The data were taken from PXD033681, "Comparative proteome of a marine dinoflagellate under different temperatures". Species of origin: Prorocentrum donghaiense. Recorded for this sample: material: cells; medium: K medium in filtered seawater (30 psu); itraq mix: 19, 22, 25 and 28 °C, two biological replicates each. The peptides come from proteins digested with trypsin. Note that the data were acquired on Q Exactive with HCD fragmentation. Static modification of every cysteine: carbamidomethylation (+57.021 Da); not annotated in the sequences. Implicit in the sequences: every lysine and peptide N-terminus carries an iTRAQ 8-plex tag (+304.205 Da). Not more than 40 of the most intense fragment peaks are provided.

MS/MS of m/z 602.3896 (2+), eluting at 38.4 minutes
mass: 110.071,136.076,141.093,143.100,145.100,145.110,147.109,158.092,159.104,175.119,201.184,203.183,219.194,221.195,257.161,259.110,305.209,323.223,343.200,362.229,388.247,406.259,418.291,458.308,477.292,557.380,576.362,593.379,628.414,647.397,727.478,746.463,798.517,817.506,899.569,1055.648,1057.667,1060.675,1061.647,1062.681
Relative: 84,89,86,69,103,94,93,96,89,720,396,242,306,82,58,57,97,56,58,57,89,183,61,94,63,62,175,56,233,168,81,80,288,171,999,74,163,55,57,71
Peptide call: TAVAVALVR
Confidence in the match: 0.99
Mods: only the fixed ones; Elemental formula: C47[13C]7H98N15[15N]O14; Calculated mass: 1202.7654 Da; Share of listed intensity explained: 41%; Bonds covered: 7 of 8; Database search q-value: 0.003; Observed mass: 1202.765 Da
Labelled peaks:
158.092 → y1-NH3
175.119 → y1
257.161 → y2-NH3
406.259 → b1
458.308 → y4
477.292 → b2
557.380 → y5
576.362 → b3
593.379 → parent-H2O++
628.414 → y6
647.397 → b4
727.478 → y7
746.463 → b5
798.517 → y8
817.506 → b6